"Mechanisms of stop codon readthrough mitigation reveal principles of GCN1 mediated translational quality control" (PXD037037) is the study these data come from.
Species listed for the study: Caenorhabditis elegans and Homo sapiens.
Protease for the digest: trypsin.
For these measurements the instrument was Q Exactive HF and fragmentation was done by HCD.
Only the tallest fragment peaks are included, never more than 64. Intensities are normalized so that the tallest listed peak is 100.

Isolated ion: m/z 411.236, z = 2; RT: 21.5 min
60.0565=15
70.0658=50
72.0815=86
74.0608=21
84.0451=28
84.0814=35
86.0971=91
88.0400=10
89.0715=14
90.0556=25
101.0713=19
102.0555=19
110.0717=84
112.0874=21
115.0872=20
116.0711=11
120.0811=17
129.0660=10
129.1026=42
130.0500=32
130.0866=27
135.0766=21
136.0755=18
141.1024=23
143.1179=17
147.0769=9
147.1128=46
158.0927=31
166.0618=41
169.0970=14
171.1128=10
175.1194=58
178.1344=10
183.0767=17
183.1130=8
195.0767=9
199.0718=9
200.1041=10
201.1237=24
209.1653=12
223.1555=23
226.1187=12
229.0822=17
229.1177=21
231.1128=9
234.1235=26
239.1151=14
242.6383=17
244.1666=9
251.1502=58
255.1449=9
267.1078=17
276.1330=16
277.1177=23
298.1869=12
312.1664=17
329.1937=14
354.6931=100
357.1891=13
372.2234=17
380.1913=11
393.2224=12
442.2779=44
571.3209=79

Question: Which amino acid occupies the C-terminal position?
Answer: Arginine (R).

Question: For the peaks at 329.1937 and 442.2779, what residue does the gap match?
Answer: Gap of 113.0842 observed, consistent with residue mass 113.0841 for leucine or isoleucine (L/I).

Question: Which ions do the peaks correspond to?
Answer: 354.6931 (y6^2+) | 86.0971 (imm. L/I) | 110.0717 (imm. H) | 571.3209 (y5) | 251.1502 (b2) | 175.1194 (y1) | 70.0658 (imm. P) | 442.2779 (y4) | 158.0927 (y1-NH3) | 84.0451 (imm. E-H2O) | 223.1555 (a2) | 112.0874 (imm. R-NH3) | 102.0555 (imm. E) | 143.1179 (internal IG-CO) | 267.1078 (internal HE) | 312.1664 (y3-NH3) | 329.1937 (y3) | 239.1151 (internal HE-CO) | 380.1913 (b3) | 171.1128 (internal IG) | 255.1449 (y2-NH3)

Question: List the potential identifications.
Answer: LHEIGPR 0.99

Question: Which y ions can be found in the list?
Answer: y1, y3, y4, y5 and y6.